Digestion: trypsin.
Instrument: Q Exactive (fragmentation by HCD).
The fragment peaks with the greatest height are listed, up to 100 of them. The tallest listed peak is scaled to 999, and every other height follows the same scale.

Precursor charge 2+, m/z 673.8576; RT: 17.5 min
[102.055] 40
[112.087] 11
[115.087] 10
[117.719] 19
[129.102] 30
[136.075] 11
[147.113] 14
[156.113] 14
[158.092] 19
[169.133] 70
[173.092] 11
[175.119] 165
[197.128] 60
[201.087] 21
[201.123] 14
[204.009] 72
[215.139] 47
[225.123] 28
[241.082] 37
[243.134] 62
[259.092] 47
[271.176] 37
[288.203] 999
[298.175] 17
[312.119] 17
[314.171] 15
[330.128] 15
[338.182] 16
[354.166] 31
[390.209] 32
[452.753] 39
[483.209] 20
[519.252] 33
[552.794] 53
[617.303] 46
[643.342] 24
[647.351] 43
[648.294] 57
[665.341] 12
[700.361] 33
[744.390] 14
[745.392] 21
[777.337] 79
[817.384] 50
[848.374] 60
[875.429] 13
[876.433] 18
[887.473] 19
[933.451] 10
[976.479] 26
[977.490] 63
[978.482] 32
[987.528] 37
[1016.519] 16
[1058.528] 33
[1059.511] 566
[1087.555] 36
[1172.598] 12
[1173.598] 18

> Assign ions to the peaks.
- y2+, 288.203
- b9+, 1059.511
- y1+, 175.119
- b2+, 243.134
- y9++, 552.794
- a2+, 215.139
- y5+, 647.351
- imm. E, 102.055
- y7++, 452.753
- y2-NH3+, 271.176
- y9-NH3+, 1087.555
- b6+, 700.361
- b7-H2O++, 390.209
- b2-H2O+, 225.123
- int EA, 201.087
- y7-NH3+, 887.473
- y1-NH3+, 158.092
- int EAQ(deam)-H2O, 312.119
- y8-NH3+, 1016.519
- int EAQ(deam), 330.128
- b3+, 314.171
- b10+, 1172.598
- p-NH3++, 665.341
- int EA-CO, 173.092
- imm. R-NH3, 112.087

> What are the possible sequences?
LEAQ(deam)TRPFDIR
Certainty: 99%

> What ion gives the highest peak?
Assignment for m/z 288.203: y2+, i.e. the last 2 residues (IR), charge 1+.

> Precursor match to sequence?
Error +1.2 ppm vs. calculated m/z 673.8568.

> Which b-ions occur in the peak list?
b2, b3, b6, b9 and b10.